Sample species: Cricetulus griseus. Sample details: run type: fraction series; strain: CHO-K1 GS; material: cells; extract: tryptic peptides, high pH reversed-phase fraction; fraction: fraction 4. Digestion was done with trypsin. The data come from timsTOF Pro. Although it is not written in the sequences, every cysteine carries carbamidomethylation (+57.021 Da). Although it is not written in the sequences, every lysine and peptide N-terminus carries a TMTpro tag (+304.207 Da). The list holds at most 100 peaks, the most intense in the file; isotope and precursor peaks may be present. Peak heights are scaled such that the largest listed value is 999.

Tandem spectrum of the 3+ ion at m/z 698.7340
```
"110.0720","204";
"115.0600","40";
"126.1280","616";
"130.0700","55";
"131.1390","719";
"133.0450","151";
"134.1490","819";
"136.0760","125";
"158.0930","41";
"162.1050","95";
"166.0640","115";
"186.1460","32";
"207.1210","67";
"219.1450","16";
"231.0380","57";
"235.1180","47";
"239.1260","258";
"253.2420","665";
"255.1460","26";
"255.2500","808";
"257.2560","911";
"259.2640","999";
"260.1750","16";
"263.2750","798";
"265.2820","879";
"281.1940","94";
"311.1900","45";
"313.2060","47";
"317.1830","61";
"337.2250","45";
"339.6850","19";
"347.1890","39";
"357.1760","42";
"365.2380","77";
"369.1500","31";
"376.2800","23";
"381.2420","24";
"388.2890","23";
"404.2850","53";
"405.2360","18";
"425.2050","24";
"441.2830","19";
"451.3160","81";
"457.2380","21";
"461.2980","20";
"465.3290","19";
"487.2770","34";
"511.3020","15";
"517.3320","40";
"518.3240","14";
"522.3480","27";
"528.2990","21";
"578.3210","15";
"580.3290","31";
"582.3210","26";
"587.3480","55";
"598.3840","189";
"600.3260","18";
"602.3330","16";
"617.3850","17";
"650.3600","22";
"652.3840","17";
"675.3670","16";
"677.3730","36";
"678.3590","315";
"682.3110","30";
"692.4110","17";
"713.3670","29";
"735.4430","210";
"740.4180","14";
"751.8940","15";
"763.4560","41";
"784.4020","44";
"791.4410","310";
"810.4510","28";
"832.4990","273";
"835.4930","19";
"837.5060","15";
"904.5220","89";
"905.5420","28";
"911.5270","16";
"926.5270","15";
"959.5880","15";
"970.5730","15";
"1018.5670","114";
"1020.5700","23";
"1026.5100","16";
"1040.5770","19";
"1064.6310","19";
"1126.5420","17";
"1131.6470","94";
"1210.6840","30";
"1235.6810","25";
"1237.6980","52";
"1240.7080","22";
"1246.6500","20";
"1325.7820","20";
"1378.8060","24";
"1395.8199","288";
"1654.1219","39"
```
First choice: VGGCLLNLMPHFK (confident)
PTMs: only the fixed ones; Molecular formula: C83[13C]14H158N20[15N]4O22S2; Calculated mass: 2093.1775 Da; Precursor mass error: +1.3 ppm; Cleavages seen: 12 of 12; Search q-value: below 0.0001
Ion assignments: H immonium at 110.0720, tag reporter at 126.1280, tag reporter at 131.1390, tag reporter at 134.1490, a1 at 376.2800, b1 at 404.2850, y1 at 451.3160, b2 at 461.2980, b3 at 518.3240, y2 at 598.3840, a4 at 650.3600, y8++ at 652.3840, b4 at 678.3590, y3 at 735.4430, b5 at 791.4410, y4 at 832.4990, b6 at 904.5220, b7 at 1018.5670, b8 at 1131.6470